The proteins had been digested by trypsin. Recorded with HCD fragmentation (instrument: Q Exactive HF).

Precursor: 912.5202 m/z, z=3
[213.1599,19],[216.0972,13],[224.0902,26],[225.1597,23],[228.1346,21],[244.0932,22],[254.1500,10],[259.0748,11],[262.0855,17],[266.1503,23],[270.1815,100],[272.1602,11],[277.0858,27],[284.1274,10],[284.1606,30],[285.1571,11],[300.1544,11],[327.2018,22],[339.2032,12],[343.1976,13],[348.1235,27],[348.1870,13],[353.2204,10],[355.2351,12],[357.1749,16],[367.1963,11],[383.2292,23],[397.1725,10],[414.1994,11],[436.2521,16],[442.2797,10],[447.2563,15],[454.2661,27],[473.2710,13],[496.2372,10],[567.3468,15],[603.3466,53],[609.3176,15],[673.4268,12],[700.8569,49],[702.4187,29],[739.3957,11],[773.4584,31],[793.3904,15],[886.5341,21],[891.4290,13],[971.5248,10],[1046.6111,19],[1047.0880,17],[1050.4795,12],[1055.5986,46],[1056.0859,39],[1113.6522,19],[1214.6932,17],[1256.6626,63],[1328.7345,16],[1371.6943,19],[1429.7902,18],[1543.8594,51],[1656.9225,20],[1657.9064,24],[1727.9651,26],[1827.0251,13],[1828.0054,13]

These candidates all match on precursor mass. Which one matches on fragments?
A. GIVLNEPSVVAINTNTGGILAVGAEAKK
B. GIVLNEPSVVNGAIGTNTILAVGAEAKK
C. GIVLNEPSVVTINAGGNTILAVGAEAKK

Answer: A, GIVLNEPSVVAINTNTGGILAVGAEAKK. b and y ions matched: 14 for A, 9 for B and 10 for C.

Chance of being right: 0.99
Peak labels: internal TGG = 216.0972, internal GGI = 228.1346, internal PSV-H2O = 266.1503, b3 = 270.1815, internal PSV = 284.1606, internal VLN = 327.2018, y7-NH3++ = 343.1976, internal GILA = 355.2351, internal LNE = 357.1749, internal PSVV = 383.2292, internal PSVVA = 454.2661, internal PSVVAI = 567.3468, y6 = 603.3466, b6-NH3 = 609.3176, y7 = 702.4187, y8 = 773.4584, y9 = 886.5341, y22-H2O++ = 1046.6111, y22-NH3++ = 1047.0880, y22++ = 1055.5986, y12 = 1113.6522, y13 = 1214.6932, y14 = 1328.7345, y15 = 1429.7902, y16 = 1543.8594, y17 = 1656.9225, y18 = 1727.9651, y19 = 1827.0251